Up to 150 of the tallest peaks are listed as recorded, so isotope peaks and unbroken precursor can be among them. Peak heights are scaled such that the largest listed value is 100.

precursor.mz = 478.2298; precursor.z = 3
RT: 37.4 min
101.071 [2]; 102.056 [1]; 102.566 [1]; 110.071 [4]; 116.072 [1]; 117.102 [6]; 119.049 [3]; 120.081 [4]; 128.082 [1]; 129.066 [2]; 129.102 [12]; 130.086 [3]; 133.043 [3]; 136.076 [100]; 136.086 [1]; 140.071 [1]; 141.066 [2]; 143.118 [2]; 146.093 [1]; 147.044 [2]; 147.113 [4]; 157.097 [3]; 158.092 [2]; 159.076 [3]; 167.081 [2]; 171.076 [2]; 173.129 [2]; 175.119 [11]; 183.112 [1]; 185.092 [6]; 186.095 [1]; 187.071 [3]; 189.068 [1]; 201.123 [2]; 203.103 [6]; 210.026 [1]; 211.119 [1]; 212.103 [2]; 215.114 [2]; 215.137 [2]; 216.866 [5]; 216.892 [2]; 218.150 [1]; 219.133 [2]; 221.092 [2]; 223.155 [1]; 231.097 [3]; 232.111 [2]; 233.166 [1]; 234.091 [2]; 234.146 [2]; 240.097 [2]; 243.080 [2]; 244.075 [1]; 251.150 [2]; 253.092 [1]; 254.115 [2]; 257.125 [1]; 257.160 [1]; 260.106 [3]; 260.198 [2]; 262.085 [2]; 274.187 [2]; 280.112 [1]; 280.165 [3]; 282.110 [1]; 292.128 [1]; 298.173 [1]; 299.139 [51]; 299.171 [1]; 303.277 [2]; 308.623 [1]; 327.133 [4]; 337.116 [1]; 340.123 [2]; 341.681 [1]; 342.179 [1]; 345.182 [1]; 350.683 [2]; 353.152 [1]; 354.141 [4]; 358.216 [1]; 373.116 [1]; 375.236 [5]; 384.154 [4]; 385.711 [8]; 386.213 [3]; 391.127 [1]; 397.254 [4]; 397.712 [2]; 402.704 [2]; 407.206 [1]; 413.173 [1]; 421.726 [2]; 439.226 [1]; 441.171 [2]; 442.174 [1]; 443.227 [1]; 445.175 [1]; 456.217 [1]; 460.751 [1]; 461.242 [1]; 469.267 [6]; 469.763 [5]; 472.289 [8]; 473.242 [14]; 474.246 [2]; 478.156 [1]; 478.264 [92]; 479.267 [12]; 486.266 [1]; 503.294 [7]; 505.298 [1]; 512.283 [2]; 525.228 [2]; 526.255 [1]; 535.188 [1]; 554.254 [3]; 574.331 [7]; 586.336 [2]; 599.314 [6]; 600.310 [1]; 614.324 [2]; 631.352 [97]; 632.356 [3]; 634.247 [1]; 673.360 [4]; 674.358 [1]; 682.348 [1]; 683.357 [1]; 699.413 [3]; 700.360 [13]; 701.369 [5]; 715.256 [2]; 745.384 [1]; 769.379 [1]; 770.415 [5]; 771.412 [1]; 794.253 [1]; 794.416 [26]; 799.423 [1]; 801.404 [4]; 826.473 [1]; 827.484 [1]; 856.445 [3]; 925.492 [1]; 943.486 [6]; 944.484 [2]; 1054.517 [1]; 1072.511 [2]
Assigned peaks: y1 +K (147.113) | y2 +L (260.198) | y3 +H (397.254) | y4 +D (512.283) | y5 +S (599.314) | y6 +T (700.360) | y6^2 (350.683) | y7 +V (799.423) | y8 +G (856.445) | y9 +S (943.486) | y10 +E (1072.511) | b2 +VC(cam) (260.106) | b6 (634.247) | y1-H2O (129.102) | y1-NH3 (130.086) | y6-H2O (682.348) | y6-H2O^2 (341.681) | y10-H2O (1054.517) | a2 (232.111) | immonium E (102.056) | immonium H (110.071) | immonium C(cam) (133.043) | y6-H2O iso1 (683.357) | y6 iso1 (701.369) | y9 iso1 (944.484)
Candidate sequences: {"VC(cam)TESGVTSDHLK": 0.90}
Chemical formula: C58H97N17O23S | Calculated mass: 1431.6664 Da | Precursor mass error: +0.8 ppm | Bond coverage: 11 of 12 | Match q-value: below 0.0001 | Protein: Myotubularin-related protein 5 (SBF1, O95248) | Protein positions: 838-850 | Measured neutral mass: 1431.668 Da

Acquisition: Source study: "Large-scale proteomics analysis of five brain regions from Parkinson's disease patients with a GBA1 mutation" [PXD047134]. The analysed material came from Homo sapiens. Sample conditions: material: brain tissue; clinical group: idiopathic Parkinson's disease. Proteins were digested with trypsin. Measured on Q Exactive HF (HCD).